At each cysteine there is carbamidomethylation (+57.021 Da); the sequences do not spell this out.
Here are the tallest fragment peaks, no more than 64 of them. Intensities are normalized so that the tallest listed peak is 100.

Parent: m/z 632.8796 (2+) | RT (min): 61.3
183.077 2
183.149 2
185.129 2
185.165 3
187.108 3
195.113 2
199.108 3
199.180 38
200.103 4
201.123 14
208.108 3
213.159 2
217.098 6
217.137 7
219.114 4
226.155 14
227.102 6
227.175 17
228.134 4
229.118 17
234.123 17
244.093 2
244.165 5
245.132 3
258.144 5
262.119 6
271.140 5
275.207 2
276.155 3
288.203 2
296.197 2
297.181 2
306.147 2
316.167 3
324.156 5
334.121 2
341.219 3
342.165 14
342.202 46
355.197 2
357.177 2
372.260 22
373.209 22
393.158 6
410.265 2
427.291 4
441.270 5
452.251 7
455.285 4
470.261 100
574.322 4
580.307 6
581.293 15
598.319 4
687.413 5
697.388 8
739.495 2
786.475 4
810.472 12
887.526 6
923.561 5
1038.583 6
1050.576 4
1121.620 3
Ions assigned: 185.165 int. LV-CO | 195.113 int. PP | 199.108 int. PE-CO | 199.180 a2 | 201.123 int. LD-CO | 213.159 int. LV | 227.102 int. PE | 227.175 b2 | 228.134 int. VQ | 229.118 int. LD | 258.144 y2-H2O | 276.155 y2 | 306.147 int. PPE-H2O | 324.156 int. PPE | 341.219 int. LVQ | 342.202 b3 | 355.197 y3-H2O | 373.209 y3 | 427.291 a4 | 441.270 int. DLLV | 452.251 y4-H2O | 455.285 b4 | 470.261 y4 | 580.307 y5-H2O | 581.293 y5-NH3 | 598.319 y5 | 697.388 y6 | 810.472 y7 | 923.561 y8 | 1038.583 y9
Top candidate: LLDLLVQPPEK
Probability: 0.99
Chemical formula: C59H101N13O17; Error: +0.6 ppm; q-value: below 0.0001
Another precursor seems to contribute: NFMIAAQAYTVLSDPKK/3 at m/z 633.00, with 262.119 b2 | 275.207 y2 | 372.260 y3 | 393.158 b3 | 574.322 y5 | 786.475 y7 | 887.526 y8 | 1050.576 y9 | 1121.620 y10

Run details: Biological source: Leishmania mexicana MHOM/GT/2001/U1103. Sample conditions: strain: MHOM/GT/2001/U1103 Cas9 T7; material: flagellar skeletons (axonemes) of promastigotes; genotype: parental (Cas9 T7); extract: detergent- and salt-insoluble flagellar skeleton fraction. Proteolysis: trypsin. Tandem mass spectra were obtained on Q Exactive by means of HCD fragmentation.